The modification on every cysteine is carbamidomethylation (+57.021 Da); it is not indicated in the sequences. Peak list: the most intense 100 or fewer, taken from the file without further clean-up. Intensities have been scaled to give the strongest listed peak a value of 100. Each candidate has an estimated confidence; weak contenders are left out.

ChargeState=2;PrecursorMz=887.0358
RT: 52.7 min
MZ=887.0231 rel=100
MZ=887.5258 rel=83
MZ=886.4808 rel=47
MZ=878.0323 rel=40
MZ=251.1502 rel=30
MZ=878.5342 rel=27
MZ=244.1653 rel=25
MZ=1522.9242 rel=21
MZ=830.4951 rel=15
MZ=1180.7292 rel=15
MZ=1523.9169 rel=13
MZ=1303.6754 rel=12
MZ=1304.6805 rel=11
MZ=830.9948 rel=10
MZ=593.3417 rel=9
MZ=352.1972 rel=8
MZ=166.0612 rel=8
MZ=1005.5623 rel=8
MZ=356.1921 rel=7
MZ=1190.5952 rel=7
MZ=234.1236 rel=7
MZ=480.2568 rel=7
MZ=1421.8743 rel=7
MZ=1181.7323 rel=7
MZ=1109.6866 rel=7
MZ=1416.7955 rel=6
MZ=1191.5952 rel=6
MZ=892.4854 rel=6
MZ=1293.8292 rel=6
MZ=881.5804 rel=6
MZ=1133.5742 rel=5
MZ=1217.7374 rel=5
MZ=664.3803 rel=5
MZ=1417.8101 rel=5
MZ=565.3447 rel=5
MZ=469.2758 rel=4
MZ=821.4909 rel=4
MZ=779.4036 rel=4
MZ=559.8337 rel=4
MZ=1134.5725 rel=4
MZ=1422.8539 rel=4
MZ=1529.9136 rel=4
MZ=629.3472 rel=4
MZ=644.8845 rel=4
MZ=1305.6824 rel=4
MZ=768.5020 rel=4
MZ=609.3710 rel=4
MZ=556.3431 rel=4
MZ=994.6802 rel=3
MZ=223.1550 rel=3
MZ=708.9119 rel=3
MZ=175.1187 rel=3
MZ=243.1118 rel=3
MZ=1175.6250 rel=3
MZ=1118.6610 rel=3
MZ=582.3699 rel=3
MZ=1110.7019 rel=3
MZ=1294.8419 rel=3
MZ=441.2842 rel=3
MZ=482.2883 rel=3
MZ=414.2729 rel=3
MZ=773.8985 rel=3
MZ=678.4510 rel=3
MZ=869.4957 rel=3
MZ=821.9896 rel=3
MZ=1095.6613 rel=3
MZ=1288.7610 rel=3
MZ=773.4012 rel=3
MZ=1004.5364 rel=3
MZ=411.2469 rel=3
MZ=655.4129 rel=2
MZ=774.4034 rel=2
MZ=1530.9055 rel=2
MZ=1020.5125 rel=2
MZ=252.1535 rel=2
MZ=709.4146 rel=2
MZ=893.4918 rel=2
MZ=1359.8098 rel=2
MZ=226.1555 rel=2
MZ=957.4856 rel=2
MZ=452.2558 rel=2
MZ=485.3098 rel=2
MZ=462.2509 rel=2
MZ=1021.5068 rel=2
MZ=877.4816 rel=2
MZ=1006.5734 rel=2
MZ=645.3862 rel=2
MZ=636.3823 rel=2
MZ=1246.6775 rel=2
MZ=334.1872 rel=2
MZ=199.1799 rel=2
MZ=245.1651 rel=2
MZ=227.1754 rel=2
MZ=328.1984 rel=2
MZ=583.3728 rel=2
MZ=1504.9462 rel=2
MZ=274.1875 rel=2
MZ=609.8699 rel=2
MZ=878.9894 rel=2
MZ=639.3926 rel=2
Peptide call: IHTQLADIIIVAAGIPK
Estimated confidence: near certain, 99%
Next best: -
PTMs: none
Elemental formula: C82H141N21O22
Mass error: +0.6 ppm
Matched intensity: 50%
Cleavages seen: 15 of 16
Matched peaks:
878.0323,parent-H2O 2+
251.1502,b2
878.5342,parent-H2O 2+ M+1
244.1653,y2
1522.9242,y15
830.4951,y16 2+
1180.7292,y12
1523.9169,y15 M+1
830.9948,y16 2+ M+1
593.3417,b5
352.1972,b3
1005.5623,b9
480.2568,b4
1421.8743,y14
1181.7323,y12 M+1
1109.6866,y11
1416.7955,b14
892.4854,b8
1293.8292,y13
881.5804,y9
1217.7374,b11
664.3803,b6
1417.8101,b14 M+1
565.3447,a5
821.4909,y16-H2O 2+
779.4036,b7
559.8337,b10 2+
1529.9136,b15
644.8845,b12 2+
768.5020,y8
609.3710,b11 2+
556.3431,y6
994.6802,y10
223.1550,a2
708.9119,b14 2+
1118.6610,b10
1294.8419,y13 M+1
414.2729,y4
821.9896,y16-H2O 2+ M+1
1288.7610,b12
655.4129,y7
1530.9055,b15 M+1
252.1535,b2 M+1
709.4146,b14 2+ M+1
893.4918,b8 M+1
1359.8098,b13
226.1555,y2-H2O
485.3098,y5
462.2509,b4-H2O
1006.5734,b9 M+1
645.3862,b12 2+ M+1
636.3823,b12-NH3 2+
334.1872,b3-H2O
199.1799,int(II-CO)
227.1754,int(II)
609.8699,b11 2+ M+1

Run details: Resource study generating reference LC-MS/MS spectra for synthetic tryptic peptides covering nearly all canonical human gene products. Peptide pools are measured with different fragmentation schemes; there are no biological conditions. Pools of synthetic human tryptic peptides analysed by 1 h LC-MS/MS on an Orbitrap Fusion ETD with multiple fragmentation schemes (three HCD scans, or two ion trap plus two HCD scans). Experimental condition: run type: standard. Fragment ions were generated by HCD. No biological sample was used; the peptides were synthesised.